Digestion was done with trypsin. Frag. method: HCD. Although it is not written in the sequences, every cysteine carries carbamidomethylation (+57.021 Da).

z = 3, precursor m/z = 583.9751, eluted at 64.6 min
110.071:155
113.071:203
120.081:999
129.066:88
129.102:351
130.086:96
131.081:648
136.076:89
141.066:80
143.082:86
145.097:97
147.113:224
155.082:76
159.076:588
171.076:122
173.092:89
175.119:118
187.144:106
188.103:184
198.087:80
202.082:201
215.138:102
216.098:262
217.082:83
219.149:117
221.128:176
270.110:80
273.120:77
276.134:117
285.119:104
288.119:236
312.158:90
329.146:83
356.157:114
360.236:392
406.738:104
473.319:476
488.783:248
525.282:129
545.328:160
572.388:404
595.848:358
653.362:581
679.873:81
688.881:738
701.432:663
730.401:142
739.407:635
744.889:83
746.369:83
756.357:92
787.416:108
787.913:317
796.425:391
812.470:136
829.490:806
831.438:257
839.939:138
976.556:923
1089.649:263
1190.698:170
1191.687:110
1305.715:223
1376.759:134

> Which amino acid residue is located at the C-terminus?
Lysine, written K.

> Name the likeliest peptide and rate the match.
1) ASNTADTLFQEVLGRK (secure)

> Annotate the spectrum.
imm(F) 120.081
y1-H2O 129.102
y1-NH3 130.086
a2 131.081
b2-H2O 141.066
internal TA-CO 145.097
y1 147.113
internal TA-H2O 155.082
b2 159.076
internal TA 173.092
internal TL-CO 187.144
internal NT-CO 188.103
internal NT-H2O 198.087
internal SN 202.082
internal TL 215.138
internal NT 216.098
internal DT 217.082
internal TAD-H2O 270.110
b3 273.120
internal FQ 276.134
internal TAD 288.119
b4-H2O 356.157
y3 360.236
y7-NH3²⁺ 406.738
y4 473.319
y8²⁺ 488.783
y9²⁺ 545.328
y5 572.388
y10²⁺ 595.848
y11²⁺ 653.362
y12-H2O²⁺ 679.873
y12²⁺ 688.881
y6 701.432
y13-H2O²⁺ 730.401
y13²⁺ 739.407
b8-H2O 756.357
y14-H2O²⁺ 787.416
y14-NH3²⁺ 787.913
y14²⁺ 796.425
y7-NH3 812.470
y7 829.490
y15²⁺ 839.939
y8 976.556
y9 1089.649
y10 1190.698
y11 1305.715
y12 1376.759